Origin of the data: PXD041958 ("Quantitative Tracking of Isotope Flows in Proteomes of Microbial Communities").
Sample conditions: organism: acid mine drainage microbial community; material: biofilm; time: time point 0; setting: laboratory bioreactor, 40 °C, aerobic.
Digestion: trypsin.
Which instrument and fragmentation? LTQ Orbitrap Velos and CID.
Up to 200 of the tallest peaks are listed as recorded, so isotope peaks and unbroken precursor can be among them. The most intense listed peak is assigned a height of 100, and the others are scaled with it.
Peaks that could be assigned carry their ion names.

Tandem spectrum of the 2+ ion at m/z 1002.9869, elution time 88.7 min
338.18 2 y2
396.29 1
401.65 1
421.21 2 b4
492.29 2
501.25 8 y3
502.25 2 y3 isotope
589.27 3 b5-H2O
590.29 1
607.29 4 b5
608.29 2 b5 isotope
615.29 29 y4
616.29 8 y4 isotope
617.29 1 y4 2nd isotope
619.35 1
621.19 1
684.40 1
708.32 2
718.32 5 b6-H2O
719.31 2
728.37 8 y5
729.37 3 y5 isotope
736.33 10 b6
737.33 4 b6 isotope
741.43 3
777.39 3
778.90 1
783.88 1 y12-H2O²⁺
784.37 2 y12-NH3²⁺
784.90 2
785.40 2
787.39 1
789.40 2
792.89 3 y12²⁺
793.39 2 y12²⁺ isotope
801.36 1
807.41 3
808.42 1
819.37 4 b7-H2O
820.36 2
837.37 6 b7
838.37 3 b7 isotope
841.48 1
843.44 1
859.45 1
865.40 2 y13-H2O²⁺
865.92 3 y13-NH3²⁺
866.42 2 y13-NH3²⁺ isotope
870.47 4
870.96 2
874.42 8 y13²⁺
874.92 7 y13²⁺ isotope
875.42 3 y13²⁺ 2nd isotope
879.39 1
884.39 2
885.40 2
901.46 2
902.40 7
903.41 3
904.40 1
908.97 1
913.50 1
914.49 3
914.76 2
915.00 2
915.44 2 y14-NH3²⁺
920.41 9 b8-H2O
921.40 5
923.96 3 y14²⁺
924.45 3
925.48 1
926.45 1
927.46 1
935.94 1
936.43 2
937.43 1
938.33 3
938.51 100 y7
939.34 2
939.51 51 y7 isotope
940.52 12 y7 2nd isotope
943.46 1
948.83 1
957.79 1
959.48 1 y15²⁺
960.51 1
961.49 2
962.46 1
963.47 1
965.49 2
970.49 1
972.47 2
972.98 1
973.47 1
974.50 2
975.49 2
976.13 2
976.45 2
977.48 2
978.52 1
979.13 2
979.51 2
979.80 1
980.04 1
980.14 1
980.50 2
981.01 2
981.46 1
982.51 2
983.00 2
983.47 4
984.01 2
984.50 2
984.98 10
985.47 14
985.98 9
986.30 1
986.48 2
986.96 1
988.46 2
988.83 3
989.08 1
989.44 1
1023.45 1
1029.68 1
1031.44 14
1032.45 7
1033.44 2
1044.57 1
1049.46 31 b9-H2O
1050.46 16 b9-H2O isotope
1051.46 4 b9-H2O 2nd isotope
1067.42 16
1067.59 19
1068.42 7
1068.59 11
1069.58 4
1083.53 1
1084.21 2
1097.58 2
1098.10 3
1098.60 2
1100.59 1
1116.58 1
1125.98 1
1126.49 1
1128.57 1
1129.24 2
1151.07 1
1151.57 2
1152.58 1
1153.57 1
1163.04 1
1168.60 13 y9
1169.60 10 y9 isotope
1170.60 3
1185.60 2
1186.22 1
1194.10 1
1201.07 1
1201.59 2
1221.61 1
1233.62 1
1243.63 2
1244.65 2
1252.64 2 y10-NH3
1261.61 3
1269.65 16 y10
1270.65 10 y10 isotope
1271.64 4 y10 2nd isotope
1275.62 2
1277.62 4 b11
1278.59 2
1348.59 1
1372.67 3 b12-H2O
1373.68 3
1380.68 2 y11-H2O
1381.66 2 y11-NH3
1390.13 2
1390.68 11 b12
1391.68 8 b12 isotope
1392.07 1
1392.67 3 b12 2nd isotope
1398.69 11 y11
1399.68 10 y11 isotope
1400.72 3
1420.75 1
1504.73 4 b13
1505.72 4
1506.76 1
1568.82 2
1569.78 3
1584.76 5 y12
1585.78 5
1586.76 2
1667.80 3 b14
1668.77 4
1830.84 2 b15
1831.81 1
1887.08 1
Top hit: SAVYWETTEPLLNYYR
P(correct): 0.99
Calculated mass: 2003.9629 Da
Precursor mass error: -1.8 ppm
Matched intensity: 58%
Bonds covered: 13 of 15
Measured neutral mass: 2003.959 Da
Residues the ladder does not order: T8-E9, P10-L11